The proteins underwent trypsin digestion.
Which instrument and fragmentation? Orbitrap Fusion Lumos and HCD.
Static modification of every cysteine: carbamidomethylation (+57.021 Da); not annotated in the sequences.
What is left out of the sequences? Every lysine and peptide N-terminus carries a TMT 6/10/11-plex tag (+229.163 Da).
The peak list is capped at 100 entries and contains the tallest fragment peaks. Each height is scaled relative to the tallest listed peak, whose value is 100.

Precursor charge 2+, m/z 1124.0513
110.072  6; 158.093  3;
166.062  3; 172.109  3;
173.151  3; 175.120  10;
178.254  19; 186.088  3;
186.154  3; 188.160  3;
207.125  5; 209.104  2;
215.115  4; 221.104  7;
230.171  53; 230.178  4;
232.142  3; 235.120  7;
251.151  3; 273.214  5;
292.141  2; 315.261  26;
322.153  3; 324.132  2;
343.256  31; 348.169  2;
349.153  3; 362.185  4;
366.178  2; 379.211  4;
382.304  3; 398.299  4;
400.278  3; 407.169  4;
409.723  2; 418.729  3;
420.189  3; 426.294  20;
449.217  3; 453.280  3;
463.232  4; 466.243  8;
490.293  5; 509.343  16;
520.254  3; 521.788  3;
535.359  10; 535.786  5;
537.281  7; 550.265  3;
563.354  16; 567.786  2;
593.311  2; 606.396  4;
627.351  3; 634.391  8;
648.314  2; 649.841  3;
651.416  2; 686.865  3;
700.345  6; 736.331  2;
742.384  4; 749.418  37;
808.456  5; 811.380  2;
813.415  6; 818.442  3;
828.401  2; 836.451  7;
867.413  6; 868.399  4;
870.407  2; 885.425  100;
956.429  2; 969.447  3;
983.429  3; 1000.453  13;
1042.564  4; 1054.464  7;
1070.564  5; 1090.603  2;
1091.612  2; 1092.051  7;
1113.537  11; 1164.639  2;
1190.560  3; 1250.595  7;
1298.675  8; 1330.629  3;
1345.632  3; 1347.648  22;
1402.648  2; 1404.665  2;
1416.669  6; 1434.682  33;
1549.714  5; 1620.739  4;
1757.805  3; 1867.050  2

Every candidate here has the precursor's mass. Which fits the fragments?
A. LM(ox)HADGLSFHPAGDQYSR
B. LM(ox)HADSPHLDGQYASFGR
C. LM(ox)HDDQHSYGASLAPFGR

Option B.

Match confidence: near certain
Peak identities: 110.072: immonium H, 158.093: y1-NH3, 175.120: y1, 186.088: internal GQ, 207.125: internal PH-CO, 209.104: internal HA, 215.115: y2-NH3, 230.171: whole tag, 232.142: y2, 235.120: internal PH, 251.151: internal HL, 315.261: a1, 322.153: internal SPH, 324.132: internal HAD, 343.256: b1, 349.153: internal GQY, 362.185: y3-NH3, 366.178: internal HLD, 379.211: y3, 420.189: internal GQYA, 426.294: b2-CH4SO, 449.217: y4-NH3, 463.232: internal PHLD, 466.243: y4, 490.293: b2, 520.254: y5-NH3, 537.281: y5, 563.354: b3-CH4SO, 627.351: b3, 634.391: b4-CH4SO, 648.314: internal PHLDGQ, 700.345: y6, 749.418: b5-CH4SO, 811.380: y7-NH3, 813.415: b5, 828.401: y7, 836.451: b6-CH4SO, 867.413: y8-H2O, 868.399: y8-NH3, 870.407: y16-H2O^2, 885.425: y8, 983.429: y9-NH3, 1000.453: y9, 1070.564: b8-CH4SO, 1092.051: precursor-CH4SO^2, 1113.537: y10, 1250.595: y11, 1298.675: b10-CH4SO, 1330.629: y12-NH3, 1347.648: y12, 1416.669: y13-H2O, 1434.682: y13, 1549.714: y14, 1620.739: y15, 1757.805: y16